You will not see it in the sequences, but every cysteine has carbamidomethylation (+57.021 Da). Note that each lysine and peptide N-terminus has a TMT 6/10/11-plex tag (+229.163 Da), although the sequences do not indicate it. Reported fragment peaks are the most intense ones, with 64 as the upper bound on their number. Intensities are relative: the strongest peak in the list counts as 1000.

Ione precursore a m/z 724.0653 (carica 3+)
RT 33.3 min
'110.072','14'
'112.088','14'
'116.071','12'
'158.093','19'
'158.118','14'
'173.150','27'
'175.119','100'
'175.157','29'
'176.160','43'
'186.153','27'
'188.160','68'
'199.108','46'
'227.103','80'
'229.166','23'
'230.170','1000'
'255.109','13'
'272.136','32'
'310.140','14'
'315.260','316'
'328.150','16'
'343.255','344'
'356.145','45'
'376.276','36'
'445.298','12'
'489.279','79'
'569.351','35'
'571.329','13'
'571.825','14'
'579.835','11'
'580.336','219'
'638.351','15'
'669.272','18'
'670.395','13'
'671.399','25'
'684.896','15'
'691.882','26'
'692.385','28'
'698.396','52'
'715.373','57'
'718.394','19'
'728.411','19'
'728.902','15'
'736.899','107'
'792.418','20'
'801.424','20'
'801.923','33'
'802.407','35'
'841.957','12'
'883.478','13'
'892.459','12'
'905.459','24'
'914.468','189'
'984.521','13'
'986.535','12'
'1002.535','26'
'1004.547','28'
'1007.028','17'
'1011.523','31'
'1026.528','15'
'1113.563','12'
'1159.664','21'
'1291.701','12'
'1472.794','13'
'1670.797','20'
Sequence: IPEEPTDKSPETVNR
Conf.: 0.99
Calculated monoisotopic mass: 2169.1683 Da
Explained intensity: 83%
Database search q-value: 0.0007
Source protein: Muscular LMNA-interacting protein (Mlip, Q5FW52)
Protein positions: 53-67
Protein's organism: Mus musculus
Measured neutral mass: 2169.174 Da
Order taken from the database: P2-E3, P5-D7, P10-E11, T12-N14
Fragment annotation:
'110.072','14' ?
'112.088','14' R-NH3 immonium
'116.071','12' ?
'158.093','19' y1-NH3
'158.118','14' ?
'173.150','27' ?
'175.119','100' y1
'175.157','29' ?
'176.160','43' ?
'186.153','27' ?
'188.160','68' ?
'199.108','46' int PT
'227.103','80' int PE
'229.166','23' ?
'230.170','1000' intact tag
'255.109','13' ?
'272.136','32' y2-NH3
'310.140','14' int EPT-H2O
'315.260','316' a1
'328.150','16' int EPT
'343.255','344' b1
'356.145','45' int PEE
'376.276','36' ?
'445.298','12' int KS
'489.279','79' y4
'569.351','35' b3
'571.329','13' y8-H2O^2
'571.825','14' y8-NH3^2
'579.835','11' ?
'580.336','219' y8^2
'638.351','15' ?
'669.272','18' int PEEPTD
'670.395','13' a4
'671.399','25' ?
'684.896','15' b8^2
'691.882','26' ?
'692.385','28' ?
'698.396','52' b4
'715.373','57' y6
'718.394','19' parent-NH3^3
'728.411','19' b9^2
'728.902','15' ?
'736.899','107' y11^2
'792.418','20' y12-H2O^2
'801.424','20' y12^2
'801.923','33' y12^2 iso1
'802.407','35' y7
'841.957','12' ?
'883.478','13' ?
'892.459','12' ?
'905.459','24' y14-H2O^2
'914.468','189' y14^2
'984.521','13' ?
'986.535','12' ?
'1002.535','26' ?
'1004.547','28' ?
'1007.028','17' ?
'1011.523','31' b7
'1026.528','15' ?
'1113.563','12' ?
'1159.664','21' y8
'1291.701','12' ?
'1472.794','13' y11
'1670.797','20' ?

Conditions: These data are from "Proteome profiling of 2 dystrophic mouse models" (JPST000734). The sample analysed here came from Mus musculus. Sample details: strain: C57BL/6 background; material: tibialis anterior muscle; health: mixed: healthy and Duchenne muscular dystrophy models; time: 16 weeks of age; multiplexed genotypes: wild type, mdx, mdx52 (3 mice each); fraction: IEF fraction 41. Digestion was done with trypsin. Acquisition: HCD on Q Exactive.